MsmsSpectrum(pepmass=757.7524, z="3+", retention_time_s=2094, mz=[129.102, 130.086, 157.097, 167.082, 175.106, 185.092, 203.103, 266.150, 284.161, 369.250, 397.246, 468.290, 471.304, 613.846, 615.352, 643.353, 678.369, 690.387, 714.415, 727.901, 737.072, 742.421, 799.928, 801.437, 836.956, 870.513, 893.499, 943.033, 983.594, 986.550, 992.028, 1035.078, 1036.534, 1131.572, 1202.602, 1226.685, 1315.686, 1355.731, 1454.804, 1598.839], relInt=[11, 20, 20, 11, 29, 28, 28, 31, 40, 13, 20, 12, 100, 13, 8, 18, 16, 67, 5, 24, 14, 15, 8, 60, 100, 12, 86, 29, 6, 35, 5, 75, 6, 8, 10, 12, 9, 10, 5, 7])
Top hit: TTPSVIAFVEGGEIKVGDPAKR (prob. 99%)
PTMs: none; Molecular formula: C101H167N27O32; Monoisotopic mass: 2270.2270 Da; Order taken from the database: G11-E13, G17-D18, P19-R22
Labelled peaks:
  471.304 y4
  643.353 y6
  742.421 y7
  870.513 y8
  983.594 y9
  1226.685 y12
  613.846 y12++
  1355.731 y13
  678.369 y13++
  1454.804 y14
  727.901 y14++
  801.437 y15++
  836.956 y16++
  893.499 y17++
  943.033 y18++
  986.550 y19++
  1035.078 y20++
  690.387 y20+++
  203.103 b2
  185.092 b2-H2O
  175.106 a2
  129.102 int. VG-CO
  157.097 int. VG
  266.150 int. PSV-H2O
  284.161 int. PSV
  397.246 int. PSVI
  615.352 int. PSVIAF

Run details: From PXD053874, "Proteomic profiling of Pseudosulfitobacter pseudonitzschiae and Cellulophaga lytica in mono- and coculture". Species in the dataset: Cellulophaga lytica and Pseudosulfitobacter pseudonitzschiae. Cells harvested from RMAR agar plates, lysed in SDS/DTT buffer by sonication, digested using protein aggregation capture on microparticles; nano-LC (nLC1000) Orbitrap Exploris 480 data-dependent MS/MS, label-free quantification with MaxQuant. Sample details: material: cells from agar colonies; medium: RMAR agar (1.2% agar). Enzyme: trypsin. The instrument in this experiment was Orbitrap Exploris 480; ions were fragmented by HCD.